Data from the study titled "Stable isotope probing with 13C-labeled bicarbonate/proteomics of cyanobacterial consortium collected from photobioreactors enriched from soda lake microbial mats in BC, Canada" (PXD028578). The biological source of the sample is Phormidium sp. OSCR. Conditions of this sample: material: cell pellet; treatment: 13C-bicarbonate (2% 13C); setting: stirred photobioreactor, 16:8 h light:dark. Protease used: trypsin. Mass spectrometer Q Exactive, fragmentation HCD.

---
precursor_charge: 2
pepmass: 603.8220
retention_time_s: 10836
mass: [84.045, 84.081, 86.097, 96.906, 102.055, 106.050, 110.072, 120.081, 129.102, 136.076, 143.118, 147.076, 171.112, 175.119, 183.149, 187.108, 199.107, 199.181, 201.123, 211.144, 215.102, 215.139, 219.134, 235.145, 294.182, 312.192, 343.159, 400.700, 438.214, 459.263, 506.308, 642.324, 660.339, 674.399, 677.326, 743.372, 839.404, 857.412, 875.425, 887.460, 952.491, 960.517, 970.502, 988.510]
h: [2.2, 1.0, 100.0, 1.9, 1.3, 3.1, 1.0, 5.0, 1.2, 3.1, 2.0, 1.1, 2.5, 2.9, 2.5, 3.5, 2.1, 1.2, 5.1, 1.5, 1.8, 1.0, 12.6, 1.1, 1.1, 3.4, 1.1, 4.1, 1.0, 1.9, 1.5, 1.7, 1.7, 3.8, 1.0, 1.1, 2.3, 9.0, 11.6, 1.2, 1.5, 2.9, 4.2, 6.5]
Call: TPIFGGSTGGLLS - 0.99
Elemental formula: C54H87N13O18 | Mass error: +0.2 ppm | Intensity explained: 80% | Backbone bonds with an ion: 7 of 12 | Precursor neutral mass: 1205.629 Da
Peak annotations: 106.050 -> y1 | 219.134 -> y2 | 199.107 -> b2 | 312.192 -> b3 | 459.263 -> b4 | 660.339 -> b7 | 875.425 -> b10 | 988.510 -> b11 | 201.123 -> y2-H2O | 294.182 -> b3-H2O | 642.324 -> b7-H2O | 743.372 -> b8-H2O | 857.412 -> b10-H2O | 970.502 -> b11-H2O | 171.112 -> a2 | 960.517 -> a11 | 183.149 -> PI-CO internal | 211.144 -> PI internal | 86.097 -> immonium L/I | 120.081 -> immonium F